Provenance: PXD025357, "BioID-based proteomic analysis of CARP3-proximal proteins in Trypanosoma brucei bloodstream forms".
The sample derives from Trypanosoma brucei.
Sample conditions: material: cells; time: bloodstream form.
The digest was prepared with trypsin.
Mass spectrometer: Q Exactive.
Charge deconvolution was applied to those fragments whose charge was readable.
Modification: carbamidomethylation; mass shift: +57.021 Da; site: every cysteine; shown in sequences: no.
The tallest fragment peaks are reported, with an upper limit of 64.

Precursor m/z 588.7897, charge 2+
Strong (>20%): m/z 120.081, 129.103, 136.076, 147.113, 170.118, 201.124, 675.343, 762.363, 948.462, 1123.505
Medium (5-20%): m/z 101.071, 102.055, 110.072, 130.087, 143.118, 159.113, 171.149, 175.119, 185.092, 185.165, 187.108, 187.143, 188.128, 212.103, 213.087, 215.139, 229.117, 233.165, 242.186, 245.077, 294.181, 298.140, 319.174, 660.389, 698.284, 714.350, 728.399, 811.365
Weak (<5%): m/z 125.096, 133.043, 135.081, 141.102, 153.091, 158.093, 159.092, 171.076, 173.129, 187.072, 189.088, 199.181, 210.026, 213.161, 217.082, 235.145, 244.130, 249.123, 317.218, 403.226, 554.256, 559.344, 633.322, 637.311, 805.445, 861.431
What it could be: {"DLSVEEEISR": "99%"}
Chemical formula: C48H81N13O21; Calculated mass: 1175.5670 Da; Mass error: -1.8 ppm; Bonds covered: 5 of 9; Species: Trypanosoma brucei; Measured neutral mass: 1175.565 Da; Order not fixed by the main ion series: D1-L2, E6-S9
Labelled peaks:
ion	m/z
Imm-E	102.055
y1-NH3	158.093
y1	175.119
a2	201.124
b2	229.117
b3-H2O	298.140
y5	633.322
y6	762.363
y7	861.431
y8	948.462